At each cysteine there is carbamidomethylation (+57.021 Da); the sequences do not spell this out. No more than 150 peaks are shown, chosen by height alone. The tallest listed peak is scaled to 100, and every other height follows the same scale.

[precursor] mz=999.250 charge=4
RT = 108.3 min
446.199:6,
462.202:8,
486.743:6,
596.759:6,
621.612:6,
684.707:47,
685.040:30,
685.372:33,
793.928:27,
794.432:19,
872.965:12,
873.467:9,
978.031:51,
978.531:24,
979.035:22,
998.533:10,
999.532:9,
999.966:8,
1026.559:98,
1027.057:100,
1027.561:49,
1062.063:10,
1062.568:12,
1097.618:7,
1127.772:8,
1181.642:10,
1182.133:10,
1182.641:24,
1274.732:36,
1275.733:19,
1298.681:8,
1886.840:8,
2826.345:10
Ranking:
- GPYSNPYSTPYSGPYPAAAPPLSAPNYPTISRPLICR selected as M+1 (low)
Identified fragments: 462.20 PYSN internal, 684.71 y18+++, 685.04 y18+++ isotope, 685.37 y18+++ 2nd isotope, 793.93 y13++, 794.43 y13++ isotope, 872.97 y15++, 873.47 y15++ isotope, 978.03 y17++, 978.53 y17++ isotope, 979.04 y17++ 2nd isotope, 1026.56 y18++, 1027.06 y18++ isotope, 1027.56 y18++ 2nd isotope, 1097.62 y9-H2O, 1181.64 y22++

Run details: Origin (species): Homo sapiens. Sample details: material: lymph node metastasis tissue; clinical group: metastatic melanoma; extract: tryptic peptides, SCX fractionated; method: nano-LC C18, Q Exactive top10 DDA; fraction: SCX fraction 60 mM KCl. Proteins were cut into peptides with trypsin. Acquired with HCD fragmentation.